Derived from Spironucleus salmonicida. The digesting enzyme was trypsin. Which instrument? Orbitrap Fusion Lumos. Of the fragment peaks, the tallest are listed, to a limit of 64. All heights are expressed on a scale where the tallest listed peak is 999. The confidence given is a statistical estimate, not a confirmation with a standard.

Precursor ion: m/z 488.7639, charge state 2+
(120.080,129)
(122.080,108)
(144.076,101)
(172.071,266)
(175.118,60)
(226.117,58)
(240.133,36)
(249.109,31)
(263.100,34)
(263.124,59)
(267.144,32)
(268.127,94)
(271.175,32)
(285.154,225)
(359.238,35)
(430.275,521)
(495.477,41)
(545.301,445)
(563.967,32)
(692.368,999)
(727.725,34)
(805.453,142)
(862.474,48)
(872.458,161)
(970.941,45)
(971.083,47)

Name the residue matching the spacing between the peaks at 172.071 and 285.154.
Here the gap is 113.083, a match for leucine or isoleucine (L/I) with its residue mass of 113.084.

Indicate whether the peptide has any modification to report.
Modifications to report: none.

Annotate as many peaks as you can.
175.118 = y(1); 359.238 = y(3); 430.275 = y(4); 545.301 = y(5); 692.368 = y(6); 805.453 = y(7); 862.474 = y(8); 172.071 = b(2); 285.154 = b(3); 271.175 = y(2)-NH3; 267.144 = b(3)-H2O; 268.127 = b(3)-NH3; 144.076 = a(2); 263.100 = int. FD; 120.080 = imm(F)

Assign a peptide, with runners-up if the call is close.
NGLFDAALR (99%)

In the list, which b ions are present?
b2 and b3.

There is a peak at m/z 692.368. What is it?
The peak at m/z 692.368 belongs to y(6), i.e. the last 6 residues (FDAALR), charge 1+.

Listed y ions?
y1, y3, y4, y5, y6, y7 and y8.

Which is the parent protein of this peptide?
Uncharacterized protein (SS50377_17242, V6LEX6), residues 325 to 333.